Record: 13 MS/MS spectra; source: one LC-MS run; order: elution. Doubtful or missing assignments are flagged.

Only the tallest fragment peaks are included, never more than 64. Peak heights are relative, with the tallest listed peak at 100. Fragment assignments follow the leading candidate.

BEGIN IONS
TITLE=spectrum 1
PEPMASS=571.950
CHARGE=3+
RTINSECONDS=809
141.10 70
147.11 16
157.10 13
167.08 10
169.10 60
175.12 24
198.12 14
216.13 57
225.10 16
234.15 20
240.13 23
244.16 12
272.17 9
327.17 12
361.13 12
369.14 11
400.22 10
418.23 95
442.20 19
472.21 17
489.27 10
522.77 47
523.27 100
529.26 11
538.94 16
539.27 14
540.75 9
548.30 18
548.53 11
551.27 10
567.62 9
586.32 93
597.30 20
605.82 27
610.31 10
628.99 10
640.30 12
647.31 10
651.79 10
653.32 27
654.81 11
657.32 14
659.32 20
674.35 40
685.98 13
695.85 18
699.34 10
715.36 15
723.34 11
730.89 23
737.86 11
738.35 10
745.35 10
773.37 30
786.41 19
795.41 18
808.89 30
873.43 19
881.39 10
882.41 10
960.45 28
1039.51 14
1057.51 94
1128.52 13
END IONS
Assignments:
m/z 147.11: y1
m/z 234.15: y2
m/z 418.23: y4
m/z 489.27: y5
m/z 586.32: y6
m/z 715.36: y7
m/z 786.41: y8
m/z 873.43: y9
m/z 960.45: y10
m/z 1057.51: y11
m/z 529.26: y11 2+
m/z 737.86: y15 2+
m/z 773.37: y16 2+
m/z 808.89: y17 2+
m/z 169.10: b2
m/z 240.13: b3
m/z 327.17: b4
m/z 442.20: b5
m/z 657.32: b7
m/z 1128.52: b12
m/z 216.13: y2-H2O
m/z 400.22: y4-H2O
m/z 1039.51: y11-H2O
m/z 640.30: b7-NH3
m/z 141.10: a2
m/z 361.13: internal ASDS
m/z 472.21: internal PSSAE
Top candidate: PAASDSKPSSAEPAPSSK (firm, 99%)

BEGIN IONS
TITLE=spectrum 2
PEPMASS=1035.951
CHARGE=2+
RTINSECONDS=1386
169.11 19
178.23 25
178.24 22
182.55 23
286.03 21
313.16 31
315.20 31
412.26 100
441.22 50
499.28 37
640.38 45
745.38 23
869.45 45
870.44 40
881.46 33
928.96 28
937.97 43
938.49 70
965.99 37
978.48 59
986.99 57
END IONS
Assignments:
m/z 315.20: y3
m/z 412.26: y4
m/z 499.28: y5
m/z 869.45: y9
m/z 313.16: b3-H3PO4
m/z 441.22: b4-H3PO4
Top candidate: RSS(+79.97)QPS(+79.97)PTTVPASDSPPAK with an M+1 precursor (tentative, 40%); RSS(+79.97)QPSPTT(+79.97)VPASDSPPAK with an M+1 precursor (speculative, 20%); RS(+79.97)SQPS(+79.97)PTTVPASDSPPAK with an M+1 precursor (speculative, 10%); RSS(+79.97)QPSPT(+79.97)TVPASDSPPAK with an M+1 precursor (speculative, 5%)
Same sequence; the site is what is uncertain.

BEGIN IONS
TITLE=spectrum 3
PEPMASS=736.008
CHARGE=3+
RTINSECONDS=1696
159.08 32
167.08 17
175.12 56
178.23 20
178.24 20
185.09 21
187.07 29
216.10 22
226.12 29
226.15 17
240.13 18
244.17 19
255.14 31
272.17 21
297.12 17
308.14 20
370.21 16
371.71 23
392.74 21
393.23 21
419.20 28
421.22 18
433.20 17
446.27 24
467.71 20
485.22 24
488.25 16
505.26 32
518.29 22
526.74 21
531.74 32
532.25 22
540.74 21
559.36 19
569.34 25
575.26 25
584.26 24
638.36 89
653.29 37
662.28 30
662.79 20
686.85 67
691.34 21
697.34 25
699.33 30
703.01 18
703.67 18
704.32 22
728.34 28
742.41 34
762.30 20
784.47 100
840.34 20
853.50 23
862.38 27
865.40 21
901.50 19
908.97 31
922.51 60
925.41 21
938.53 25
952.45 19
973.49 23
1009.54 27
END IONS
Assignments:
m/z 175.12: y1
m/z 446.27: y4
m/z 559.36: y5
m/z 784.47: y8
m/z 392.74: y8 2+
m/z 187.07: b2
m/z 728.34: b8
m/z 865.40: b9
m/z 433.20: b9 2+
m/z 540.74: b11 2+
m/z 584.26: b12 2+
m/z 853.50: y9-H3PO4
m/z 467.71: b10-H2O 2+
m/z 531.74: b11-H2O 2+
m/z 575.26: b12-H2O 2+
m/z 662.28: b14-H3PO4 2+
m/z 159.08: a2
m/z 703.01: p-H3PO4 3+
m/z 226.12: internal PGA
Top candidate: DASPGRGSHSQSSS(+79.97)PGALTLGR with an M+1 precursor (tentative, 60%); DASPGRGSHS(+79.97)QSSSPGALTLGR with an M+1 precursor (speculative, 20%); DASPGRGSHSQS(+79.97)SSPGALTLGR with an M+1 precursor (speculative, 5%); DASPGRGSHSQSS(+79.97)SPGALTLGR with an M+1 precursor (speculative, 5%)
Same sequence; the site is what is uncertain.

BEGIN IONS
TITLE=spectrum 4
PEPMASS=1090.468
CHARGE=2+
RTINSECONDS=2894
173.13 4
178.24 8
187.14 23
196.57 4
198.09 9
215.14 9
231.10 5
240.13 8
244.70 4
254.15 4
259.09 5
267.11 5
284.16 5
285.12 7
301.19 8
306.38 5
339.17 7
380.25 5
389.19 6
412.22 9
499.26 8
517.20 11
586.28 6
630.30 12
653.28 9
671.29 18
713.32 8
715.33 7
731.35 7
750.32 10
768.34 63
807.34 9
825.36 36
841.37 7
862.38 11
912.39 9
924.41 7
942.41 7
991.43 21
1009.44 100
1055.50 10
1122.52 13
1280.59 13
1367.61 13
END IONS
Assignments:
m/z 517.20: y4
m/z 671.29: y6
m/z 768.34: y7
m/z 825.36: y8
m/z 912.39: y9
m/z 1009.44: y10
m/z 1122.52: y11
m/z 1280.59: y13
m/z 1367.61: y14
m/z 215.14: b2
m/z 653.28: y6-H2O
m/z 750.32: y7-H2O
m/z 807.34: y8-H2O
m/z 991.43: y10-H2O
m/z 284.16: b3-H3PO4
m/z 412.22: b4-H3PO4
m/z 499.26: b5-H3PO4
m/z 586.28: b6-H3PO4
m/z 715.33: b7-H3PO4
m/z 942.41: b19-H2O 2+
m/z 187.14: a2
m/z 339.17: internal PSGP
m/z 389.19: internal PPGH
Top candidate: TLS(+79.97)QSSESGTLPSGPPGHTME (tentative, 45%); TLSQS(+79.97)SESGTLPSGPPGHTME (speculative, 30%); TLSQSS(+79.97)ESGTLPSGPPGHTME (speculative, 20%)
Same sequence; the site is what is uncertain.

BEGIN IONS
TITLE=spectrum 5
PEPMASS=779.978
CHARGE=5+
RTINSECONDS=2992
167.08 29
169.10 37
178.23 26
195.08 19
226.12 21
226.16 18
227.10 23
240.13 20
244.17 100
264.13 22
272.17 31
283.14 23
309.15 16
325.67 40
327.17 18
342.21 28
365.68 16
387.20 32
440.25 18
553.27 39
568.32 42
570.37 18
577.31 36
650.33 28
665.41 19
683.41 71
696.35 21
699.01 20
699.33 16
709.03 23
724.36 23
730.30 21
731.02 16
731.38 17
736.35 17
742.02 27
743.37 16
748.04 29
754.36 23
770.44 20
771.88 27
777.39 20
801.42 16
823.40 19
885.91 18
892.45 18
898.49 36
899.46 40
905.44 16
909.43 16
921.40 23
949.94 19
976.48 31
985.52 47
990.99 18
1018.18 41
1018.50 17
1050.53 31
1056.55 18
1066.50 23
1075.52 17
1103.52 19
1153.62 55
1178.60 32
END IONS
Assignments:
m/z 244.17: y2
m/z 683.41: y7
m/z 342.21: y7 2+
m/z 770.44: y8
m/z 898.49: y10
m/z 985.52: y11
m/z 1056.55: y12
m/z 1153.62: y13
m/z 577.31: y13 2+
m/z 823.40: y17 2+
m/z 387.20: b4
m/z 226.16: y2-H2O
m/z 568.32: y13-H2O 2+
m/z 283.14: b3-NH3
m/z 553.27: b6-H3PO4
m/z 650.33: b7-H3PO4
m/z 730.30: b7-H2O
m/z 325.67: b7-H3PO4 2+
m/z 1103.52: b12-H3PO4
m/z 272.17: a3
m/z 169.10: internal PA
m/z 226.12: internal PGA
m/z 227.10: internal PE
m/z 240.13: internal PAA
m/z 327.17: internal SPAA
Top candidate: GNKSPS(+79.97)PPPDGSPAATPEIRVN(+0.98)HEPEPASGASPGATIPK (tentative, 45%); GNKSPS(+79.97)PPPDGSPAATPEIRVNHEPEPASGASPGATIPK with an M+1 precursor (tentative, 40%)
The extra dalton could be deamidation or an isotope peak.

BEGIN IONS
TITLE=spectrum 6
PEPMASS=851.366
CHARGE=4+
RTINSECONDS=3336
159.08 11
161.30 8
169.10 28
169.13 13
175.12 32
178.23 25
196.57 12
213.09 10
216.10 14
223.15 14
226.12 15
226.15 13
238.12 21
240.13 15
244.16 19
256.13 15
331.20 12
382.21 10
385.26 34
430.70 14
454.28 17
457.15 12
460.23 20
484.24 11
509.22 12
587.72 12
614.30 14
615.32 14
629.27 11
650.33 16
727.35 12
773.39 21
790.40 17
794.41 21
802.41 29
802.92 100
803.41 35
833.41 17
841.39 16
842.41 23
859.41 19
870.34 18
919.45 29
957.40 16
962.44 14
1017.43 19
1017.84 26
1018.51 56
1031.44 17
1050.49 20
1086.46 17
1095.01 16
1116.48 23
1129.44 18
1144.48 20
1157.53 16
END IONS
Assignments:
m/z 175.12: y1
m/z 385.26: y3
m/z 870.34: y7
m/z 957.40: y8
m/z 1129.44: y10
m/z 1017.43: b8
m/z 509.22: b8 2+
m/z 1116.48: b9
m/z 454.28: y4-H3PO4
m/z 614.30: y5-H3PO4
m/z 859.41: y8-H3PO4
m/z 1031.44: y10-H3PO4
m/z 1086.46: y21-NH3 2+
m/z 790.40: b7-H3PO4
m/z 919.45: b8-H3PO4
m/z 460.23: b8-H3PO4 2+
m/z 1018.51: b9-H3PO4
m/z 727.35: b13-NH3 2+
m/z 238.12: internal PAS-H2O
m/z 256.13: internal PAS
Top candidate: S(+79.97)KKYSDVEVPASVTGHSFASDGDSGTC(+57.02)S(+79.97)PLR with an M+1 precursor (tentative, 45%); SKKYS(+79.97)DVEVPASVTGHSFASDGDSGTC(+57.02)S(+79.97)PLR with an M+1 precursor (tentative, 45%)
Same sequence; the site is what is uncertain.

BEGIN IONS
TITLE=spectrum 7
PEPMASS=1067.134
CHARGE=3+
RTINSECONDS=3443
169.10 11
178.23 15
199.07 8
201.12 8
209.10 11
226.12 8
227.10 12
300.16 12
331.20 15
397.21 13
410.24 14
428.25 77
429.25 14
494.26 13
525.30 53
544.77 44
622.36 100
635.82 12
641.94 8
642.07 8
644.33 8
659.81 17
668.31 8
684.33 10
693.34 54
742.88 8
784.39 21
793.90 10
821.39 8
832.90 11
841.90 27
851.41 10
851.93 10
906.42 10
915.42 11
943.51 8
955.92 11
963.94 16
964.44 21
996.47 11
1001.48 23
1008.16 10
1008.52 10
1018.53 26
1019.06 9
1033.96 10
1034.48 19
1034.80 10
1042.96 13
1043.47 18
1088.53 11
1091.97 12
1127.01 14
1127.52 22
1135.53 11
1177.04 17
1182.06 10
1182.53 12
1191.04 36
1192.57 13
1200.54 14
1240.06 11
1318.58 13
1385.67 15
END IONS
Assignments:
m/z 331.20: y3
m/z 428.25: y4
m/z 525.30: y5
m/z 622.36: y6
m/z 1088.53: b9
m/z 544.77: b9 2+
m/z 410.24: y4-H2O
m/z 635.82: b11-H3PO4 2+
m/z 1385.67: b12-H3PO4
m/z 693.34: b12-H3PO4 2+
m/z 915.42: b16-H3PO4 2+
m/z 1091.97: b19-H3PO4 2+
m/z 226.12: internal GPA
Top candidate: MGRFPVREDLS(+79.97)DVTDEDT(+79.97)GPAQPPPPSK with an M+1 precursor (fair, 65%); MGRFPVREDLS(+79.97)DVT(+79.97)DEDTGPAQPPPPSK with an M+1 precursor (speculative, 20%)
Same sequence; the site is what is uncertain.

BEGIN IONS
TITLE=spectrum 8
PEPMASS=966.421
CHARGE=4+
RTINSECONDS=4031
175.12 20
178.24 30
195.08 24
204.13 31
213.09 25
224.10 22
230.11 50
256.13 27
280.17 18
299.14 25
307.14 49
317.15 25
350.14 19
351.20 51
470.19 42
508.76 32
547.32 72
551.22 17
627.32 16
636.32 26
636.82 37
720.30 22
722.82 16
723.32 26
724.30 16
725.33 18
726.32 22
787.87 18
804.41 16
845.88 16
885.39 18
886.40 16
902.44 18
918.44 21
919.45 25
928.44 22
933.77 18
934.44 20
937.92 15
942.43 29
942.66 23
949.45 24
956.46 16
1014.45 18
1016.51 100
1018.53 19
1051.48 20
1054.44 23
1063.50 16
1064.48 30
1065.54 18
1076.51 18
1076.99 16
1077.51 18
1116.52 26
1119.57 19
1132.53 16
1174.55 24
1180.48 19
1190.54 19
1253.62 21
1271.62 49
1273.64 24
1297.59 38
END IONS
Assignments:
m/z 204.13: y2
m/z 351.20: y3
m/z 547.32: y5
m/z 919.45: y8
m/z 1016.51: y9
m/z 508.76: y9 2+
m/z 1174.55: y11
m/z 1271.62: y12
m/z 636.32: y12 2+
m/z 902.44: y8-NH3
m/z 1253.62: y12-H2O
m/z 627.32: y12-H2O 2+
m/z 845.88: b15-H3PO4 2+
m/z 1180.48: b21-NH3 2+
m/z 256.13: internal PGT
m/z 470.19: internal PDEQ
m/z 636.82: y12 2+ M+1
Top candidate: EGS(+79.97)PLKEESLAREDS(+79.97)PLGS(+79.97)PGSQPGTPDEQPVFGK (speculative, 30%); EGS(+79.97)PLKEES(+79.97)LAREDSPLGS(+79.97)PGSQPGTPDEQPVFGK (speculative, 10%); EGSPLKEES(+79.97)LAREDS(+79.97)PLGS(+79.97)PGSQPGTPDEQPVFGK (speculative, 5%); EGS(+79.97)PLKEES(+79.97)LAREDS(+79.97)PLGSPGSQPGTPDEQPVFGK (speculative, 5%)
Same sequence; the site is what is uncertain.

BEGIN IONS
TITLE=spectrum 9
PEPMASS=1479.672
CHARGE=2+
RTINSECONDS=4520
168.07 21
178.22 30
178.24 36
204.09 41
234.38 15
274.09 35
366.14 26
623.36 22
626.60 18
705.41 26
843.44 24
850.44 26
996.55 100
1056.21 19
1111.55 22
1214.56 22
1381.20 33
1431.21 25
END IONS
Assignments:
m/z 705.41: y7
m/z 996.55: y10
m/z 623.36: b7
m/z 843.44: b9
Top candidate: GLQGPGLGYPTS(+79.97)S(+79.97)TEDLQPGHSSASLIK with an M+1 precursor (speculative, 15%); GLQGPGLGYPT(+79.97)SS(+79.97)TEDLQPGHSSASLIK with an M+1 precursor (speculative, 10%); GLQGPGLGYPT(+79.97)S(+79.97)STEDLQPGHSSASLIK with an M+1 precursor (speculative, 10%); GLQGPGLGYPTS(+79.97)ST(+79.97)EDLQPGHSSASLIK with an M+1 precursor (speculative, 10%)
Same sequence; the site is what is uncertain.

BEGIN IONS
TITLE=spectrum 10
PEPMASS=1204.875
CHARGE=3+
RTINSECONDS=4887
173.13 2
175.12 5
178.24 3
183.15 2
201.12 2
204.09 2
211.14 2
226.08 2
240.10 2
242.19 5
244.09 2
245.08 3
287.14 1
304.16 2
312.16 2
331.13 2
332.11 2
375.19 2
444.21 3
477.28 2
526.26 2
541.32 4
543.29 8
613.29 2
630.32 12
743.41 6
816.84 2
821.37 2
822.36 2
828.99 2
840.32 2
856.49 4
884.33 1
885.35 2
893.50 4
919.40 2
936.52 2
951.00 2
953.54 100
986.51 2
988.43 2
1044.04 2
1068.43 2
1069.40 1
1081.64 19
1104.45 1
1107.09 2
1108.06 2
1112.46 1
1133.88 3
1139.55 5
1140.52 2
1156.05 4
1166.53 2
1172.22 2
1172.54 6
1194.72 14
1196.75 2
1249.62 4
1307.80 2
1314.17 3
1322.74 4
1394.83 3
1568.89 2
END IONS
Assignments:
m/z 175.12: y1
m/z 304.16: y2
m/z 375.19: y3
m/z 543.29: y5
m/z 630.32: y6
m/z 743.41: y7
m/z 856.49: y8
m/z 953.54: y9
m/z 477.28: y9 2+
m/z 1081.64: y10
m/z 541.32: y10 2+
m/z 1194.72: y11
m/z 1307.80: y12
m/z 1394.83: y13
m/z 1568.89: y15
m/z 201.12: b2
m/z 444.21: b4
m/z 287.14: y2-NH3
m/z 526.26: y5-NH3
m/z 613.29: y6-NH3
m/z 936.52: y9-NH3
m/z 312.16: b3-H2O
m/z 919.40: b8-H3PO4
m/z 173.13: a2
m/z 183.15: internal PL-CO
m/z 211.14: internal PL
m/z 226.08: internal EN-H2O
m/z 242.19: internal LK
m/z 244.09: internal EN
m/z 245.08: internal DE
m/z 331.13: internal SEN
Top candidate: ISENYS(+79.97)DKSDVENADES(+79.97)SSSILKPLISPAAER with an M+1 precursor (speculative, 25%); ISENYS(+79.97)DKS(+79.97)DVENADESSSSILKPLISPAAER with an M+1 precursor (speculative, 20%); ISENYSDKS(+79.97)DVENADES(+79.97)SSSILKPLISPAAER with an M+1 precursor (speculative, 15%); ISENY(+79.97)SDKS(+79.97)DVENADESSSSILKPLISPAAER with an M+1 precursor (speculative, 5%)
Same sequence; the site is what is uncertain.

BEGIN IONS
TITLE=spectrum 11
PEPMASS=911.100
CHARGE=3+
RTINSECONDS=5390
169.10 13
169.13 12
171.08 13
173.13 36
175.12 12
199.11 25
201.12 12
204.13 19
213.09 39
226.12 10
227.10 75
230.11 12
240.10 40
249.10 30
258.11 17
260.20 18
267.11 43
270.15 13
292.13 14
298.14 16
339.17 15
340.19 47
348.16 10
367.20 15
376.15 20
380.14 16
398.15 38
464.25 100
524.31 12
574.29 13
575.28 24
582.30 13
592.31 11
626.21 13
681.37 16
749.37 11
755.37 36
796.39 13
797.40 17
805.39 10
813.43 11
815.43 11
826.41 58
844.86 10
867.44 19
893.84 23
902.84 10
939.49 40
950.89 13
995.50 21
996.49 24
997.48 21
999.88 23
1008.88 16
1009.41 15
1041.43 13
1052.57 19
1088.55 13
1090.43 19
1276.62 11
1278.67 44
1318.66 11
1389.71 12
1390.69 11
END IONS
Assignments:
m/z 260.20: y2
m/z 749.37: y7
m/z 1389.71: y13
m/z 813.43: y15 2+
m/z 201.12: b2
m/z 270.15: b3-H2O
m/z 173.13: a2
Top candidate: SLSTSGESLY(+79.97)HVLGLDKNATSDDIK with an M+1 precursor (speculative, 35%); SLS(+79.97)TSGESLYHVLGLDKNATSDDIK with an M+1 precursor (speculative, 15%); S(+79.97)LSTSGESLYHVLGLDKNATSDDIK with an M+1 precursor (speculative, 5%); SLSTS(+79.97)GESLYHVLGLDKNATSDDIK with an M+1 precursor (speculative, 5%)
Same sequence; the site is what is uncertain.

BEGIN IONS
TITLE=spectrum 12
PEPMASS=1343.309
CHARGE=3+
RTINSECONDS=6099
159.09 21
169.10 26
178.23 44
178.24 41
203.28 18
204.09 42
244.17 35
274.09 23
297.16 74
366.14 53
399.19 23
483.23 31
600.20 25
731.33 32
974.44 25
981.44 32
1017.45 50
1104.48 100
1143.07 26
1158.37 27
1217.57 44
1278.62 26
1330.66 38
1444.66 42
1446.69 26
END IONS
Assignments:
m/z 244.17: y2
m/z 731.33: y6
m/z 1017.45: y9
m/z 1104.48: y10
m/z 1217.57: y11
m/z 1330.66: y12
m/z 297.16: internal PAQ
m/z 483.23: internal PAQW
m/z 159.09: imm(W)
Top candidate: TESIEEHAT(+79.97)PNSAPAQWPGVSSLINLLSSAQDEDQPK with an M+1 precursor (speculative, 30%); TESIEEHATPNS(+79.97)APAQWPGVSSLINLLSSAQDEDQPK with an M+1 precursor (speculative, 10%); T(+79.97)ESIEEHATPNSAPAQWPGVSSLINLLSSAQDEDQPK with an M+1 precursor (speculative, 5%); TES(+79.97)IEEHATPNSAPAQWPGVSSLINLLSSAQDEDQPK with an M+1 precursor (speculative, 5%)
Same sequence; the site is what is uncertain.

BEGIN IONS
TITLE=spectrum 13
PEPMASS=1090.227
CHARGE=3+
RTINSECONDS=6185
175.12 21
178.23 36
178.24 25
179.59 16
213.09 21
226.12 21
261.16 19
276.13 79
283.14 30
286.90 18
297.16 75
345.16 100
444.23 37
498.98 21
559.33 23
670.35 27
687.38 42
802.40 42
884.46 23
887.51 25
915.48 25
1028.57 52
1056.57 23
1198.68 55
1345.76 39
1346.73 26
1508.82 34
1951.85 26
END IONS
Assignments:
m/z 261.16: y2
m/z 559.33: y5
m/z 687.38: y6
m/z 802.40: y7
m/z 915.48: y8
m/z 1028.57: y9
m/z 1198.68: y11
m/z 1345.76: y12
m/z 1508.82: y13
m/z 276.13: b2
m/z 670.35: y6-NH3
m/z 345.16: b3-H2O
m/z 444.23: b4-H2O
m/z 226.12: internal QP
m/z 283.14: internal QPG
m/z 297.16: internal PAQ
Top candidate: FQSVPAQPGQTS(+79.97)PLLQYFGILLDQGQLNK with an M+1 precursor (tentative, 40%); FQS(+79.97)VPAQPGQTSPLLQYFGILLDQGQLNK with an M+1 precursor (tentative, 40%); FQSVPAQPGQT(+79.97)SPLLQYFGILLDQGQLNK with an M+1 precursor (speculative, 5%)
Same sequence; the site is what is uncertain.

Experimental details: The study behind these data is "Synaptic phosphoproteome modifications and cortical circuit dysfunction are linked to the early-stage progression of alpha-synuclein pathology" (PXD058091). Source organism: Mus musculus. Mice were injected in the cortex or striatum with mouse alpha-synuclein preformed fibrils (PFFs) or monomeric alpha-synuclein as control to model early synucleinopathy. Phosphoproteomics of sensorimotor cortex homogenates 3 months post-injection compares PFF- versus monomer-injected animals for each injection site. Digestion protease: trypsin. How were the spectra acquired? On Orbitrap Fusion Lumos, using HCD.